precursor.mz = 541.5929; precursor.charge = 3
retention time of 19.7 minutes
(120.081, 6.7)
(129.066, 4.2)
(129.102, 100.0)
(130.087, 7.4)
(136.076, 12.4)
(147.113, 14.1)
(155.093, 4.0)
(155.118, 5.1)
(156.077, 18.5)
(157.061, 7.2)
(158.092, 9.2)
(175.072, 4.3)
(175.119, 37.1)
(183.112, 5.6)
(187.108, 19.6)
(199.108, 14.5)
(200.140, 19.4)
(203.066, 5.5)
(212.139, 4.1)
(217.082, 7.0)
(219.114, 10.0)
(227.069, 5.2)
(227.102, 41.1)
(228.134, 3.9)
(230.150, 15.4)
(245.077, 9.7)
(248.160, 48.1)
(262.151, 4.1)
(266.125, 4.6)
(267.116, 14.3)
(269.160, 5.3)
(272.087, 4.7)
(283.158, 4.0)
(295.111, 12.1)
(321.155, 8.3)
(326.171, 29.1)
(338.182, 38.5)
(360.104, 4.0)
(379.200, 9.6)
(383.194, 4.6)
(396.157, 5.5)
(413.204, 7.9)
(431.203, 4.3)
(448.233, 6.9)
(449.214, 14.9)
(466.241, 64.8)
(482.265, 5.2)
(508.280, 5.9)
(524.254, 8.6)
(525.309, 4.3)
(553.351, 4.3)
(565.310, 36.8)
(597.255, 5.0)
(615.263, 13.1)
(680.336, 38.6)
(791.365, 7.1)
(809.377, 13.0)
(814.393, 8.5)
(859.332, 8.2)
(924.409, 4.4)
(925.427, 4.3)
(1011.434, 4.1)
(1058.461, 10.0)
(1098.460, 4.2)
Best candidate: AKPEVSSDEDVQYR 95%
Modified residues: none | Molecular formula: C68H107N19O27 | Calculated monoisotopic mass: 1621.7584 Da | Precursor mass error: -0.9 ppm | Share of listed intensity explained: 61% | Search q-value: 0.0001 | Source protein: Trifunctional enzyme subunit alpha, mitochondrial (Hadha, Q8BMS1) | Observed mass: 1621.757 Da | Peptide ends: one end was not made by the enzyme
Interpreted peaks:
(120.081, 6.7) [?]
(129.066, 4.2) [?]
(129.102, 100.0) [?]
(130.087, 7.4) [?]
(136.076, 12.4) [imm(Y)]
(147.113, 14.1) [?]
(155.093, 4.0) [?]
(155.118, 5.1) [?]
(156.077, 18.5) [?]
(157.061, 7.2) [int. SS-H2O]
(158.092, 9.2) [y1-NH3]
(175.072, 4.3) [int. SS]
(175.119, 37.1) [y1]
(183.112, 5.6) [b2-NH3]
(187.108, 19.6) [int. VS]
(199.108, 14.5) [int. PE-CO]
(200.140, 19.4) [b2]
(203.066, 5.5) [int. SD]
(212.139, 4.1) [?]
(217.082, 7.0) [int. DE-CO]
(219.114, 10.0) [?]
(227.069, 5.2) [?]
(227.102, 41.1) [int. PE]
(228.134, 3.9) [int. VQ]
(230.150, 15.4) [?]
(245.077, 9.7) [int. DE]
(248.160, 48.1) [?]
(262.151, 4.1) [?]
(266.125, 4.6) [?]
(267.116, 14.3) [?]
(269.160, 5.3) [?]
(272.087, 4.7) [?]
(283.158, 4.0) [y4(2+)]
(295.111, 12.1) [?]
(321.155, 8.3) [y2-NH3]
(326.171, 29.1) [int. PEV]
(338.182, 38.5) [y2]
(360.104, 4.0) [int. DED]
(379.200, 9.6) [?]
(383.194, 4.6) [?]
(396.157, 5.5) [?]
(413.204, 7.9) [int. PEVS]
(431.203, 4.3) [?]
(448.233, 6.9) [y3-H2O]
(449.214, 14.9) [y3-NH3]
(466.241, 64.8) [y3]
(482.265, 5.2) [?]
(508.280, 5.9) [b5-NH3]
(524.254, 8.6) [?]
(525.309, 4.3) [b5]
(553.351, 4.3) [?]
(565.310, 36.8) [y4]
(597.255, 5.0) [?]
(615.263, 13.1) [int. PEVSSD]
(680.336, 38.6) [y5]
(791.365, 7.1) [y6-H2O]
(809.377, 13.0) [y6]
(814.393, 8.5) [b8]
(859.332, 8.2) [?]
(924.409, 4.4) [y7]
(925.427, 4.3) [b9-H2O]
(1011.434, 4.1) [y8]
(1058.461, 10.0) [b10]
(1098.460, 4.2) [y9]

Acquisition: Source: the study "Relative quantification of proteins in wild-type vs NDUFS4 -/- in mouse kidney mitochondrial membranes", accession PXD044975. Species of origin: Mus musculus. Sample details: material: kidney mitochondrial membranes; genotype: Ndufs4 knockout (-/-); health: Leigh syndrome model; time: age 4-5 weeks. Digested with trypsin. Which instrument and fragmentation? Q Exactive HF and HCD.